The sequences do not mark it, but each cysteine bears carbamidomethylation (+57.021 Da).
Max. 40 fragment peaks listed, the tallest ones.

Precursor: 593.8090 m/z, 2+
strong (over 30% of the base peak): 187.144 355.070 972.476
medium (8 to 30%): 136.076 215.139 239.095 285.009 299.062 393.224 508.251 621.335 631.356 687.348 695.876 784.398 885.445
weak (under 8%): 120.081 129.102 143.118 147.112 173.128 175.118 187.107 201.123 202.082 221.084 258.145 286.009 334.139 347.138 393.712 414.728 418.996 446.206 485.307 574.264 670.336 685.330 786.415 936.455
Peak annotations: 120.08 [F immonium], 136.08 [Y immonium], 173.13 [int(IS-CO)], 175.12 [y(1)], 187.14 [a(2)], 201.12 [int(IS)], 215.14 [b(2)], 334.14 [int(DAF)], 393.22 [y(3)], 508.25 [y(4)], 621.34 [y(5)], 784.40 [y(6)], 885.45 [y(7)], 972.48 [y(8)]
Candidate: TISTYIDAFR (prob. 99%)
Modifications: none; Theoretical neutral mass: 1185.6030 Da; Explained intensity: 61%; Backbone bonds with an ion: 7 of 9; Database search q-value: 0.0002; Neutral mass: 1185.603 Da

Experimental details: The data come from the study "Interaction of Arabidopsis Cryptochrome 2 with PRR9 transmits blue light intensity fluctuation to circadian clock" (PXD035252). Sample source (organism): Arabidopsis thaliana. The study asks how blue light intensity reaches the Arabidopsis circadian clock, showing that CRY2 binds the clock protein PRR9 and limits its phosphorylation. Immunoprecipitation-mass spectrometry of PRR9-GFP from blue-light-exposed transgenic seedlings, in biological replicates, was used to map in vivo PRR9 phosphorylation sites. Experimental condition: genotype: PRR9:PRR9-GFP transgenic; material: seedlings; treatment: blue light 40 µmol m-2 s-1; time: 5 h blue light from ZT0 (ZT5); medium: MS medium with 3% sucrose; extract: GFP-Trap immunoprecipitation of PRR9-GFP, on-bead trypsin digest. Digestion enzyme: trypsin. The mass spectrometer used was Orbitrap Fusion Lumos, with HCD as the fragmentation method.